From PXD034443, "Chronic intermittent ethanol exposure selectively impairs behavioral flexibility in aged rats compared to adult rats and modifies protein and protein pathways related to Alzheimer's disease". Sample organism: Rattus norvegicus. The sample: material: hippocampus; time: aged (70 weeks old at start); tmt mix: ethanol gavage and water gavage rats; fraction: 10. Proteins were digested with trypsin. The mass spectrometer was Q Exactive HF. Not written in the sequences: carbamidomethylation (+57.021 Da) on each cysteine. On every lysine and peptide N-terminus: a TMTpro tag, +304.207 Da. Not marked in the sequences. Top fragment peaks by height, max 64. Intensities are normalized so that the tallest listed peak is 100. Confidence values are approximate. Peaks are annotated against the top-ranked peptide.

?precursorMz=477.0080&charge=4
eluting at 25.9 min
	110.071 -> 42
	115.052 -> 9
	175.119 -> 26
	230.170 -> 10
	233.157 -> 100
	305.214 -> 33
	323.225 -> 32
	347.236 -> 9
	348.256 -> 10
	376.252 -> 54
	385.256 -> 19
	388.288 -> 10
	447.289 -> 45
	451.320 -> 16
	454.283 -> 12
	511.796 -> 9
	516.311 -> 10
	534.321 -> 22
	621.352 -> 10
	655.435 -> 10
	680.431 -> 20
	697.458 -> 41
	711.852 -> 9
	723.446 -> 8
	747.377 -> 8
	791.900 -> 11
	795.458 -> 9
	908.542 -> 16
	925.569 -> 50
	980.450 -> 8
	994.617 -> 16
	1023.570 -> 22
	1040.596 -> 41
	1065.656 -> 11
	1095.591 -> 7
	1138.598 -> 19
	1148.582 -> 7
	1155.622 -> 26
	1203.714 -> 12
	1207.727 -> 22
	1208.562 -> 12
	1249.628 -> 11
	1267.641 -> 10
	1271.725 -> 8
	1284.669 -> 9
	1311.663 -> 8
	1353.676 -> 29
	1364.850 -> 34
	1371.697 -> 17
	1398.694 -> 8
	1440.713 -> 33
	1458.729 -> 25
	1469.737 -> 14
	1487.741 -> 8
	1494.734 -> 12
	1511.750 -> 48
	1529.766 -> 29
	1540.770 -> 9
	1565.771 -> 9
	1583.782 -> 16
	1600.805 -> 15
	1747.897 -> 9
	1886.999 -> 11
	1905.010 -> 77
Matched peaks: 175.119 = y1; 233.157 = y5^3+; 305.214 = intact tag; 348.256 = a1; 376.252 = b1; 385.256 = y3; 447.289 = b2; 454.283 = y7-18^2+; 511.796 = y8-18^2+; 516.311 = b3-18; 534.321 = b3; 621.352 = b4; 680.431 = y5-17; 697.458 = y5; 795.458 = y6-17; 908.542 = y7-17; 925.569 = y7; 980.450 = b7; 1023.570 = y8-17; 1040.596 = y8; 1138.598 = y9-17; 1155.622 = y9; 1208.562 = b9; 1267.641 = y10-17; 1284.669 = y10; 1353.676 = y11-18; 1371.697 = y11; 1440.713 = y12-18; 1458.729 = y12; 1511.750 = y13-18; 1529.766 = y13; 1905.010 = p
Likeliest peptide: AASSEDDIDRRPIR
Match confidence: very high
Mods: only the fixed ones
Calculated mass: 1904.0036 Da
Mass error: -0.4 ppm
Backbone bonds with an ion: 10 of 13
Source protein: Phosphatase and actin regulator 1 (Phactr1, P62024)
Residues: 48-61
Species: Rattus norvegicus
Residues the ladder does not order: I8-D9, P12-I13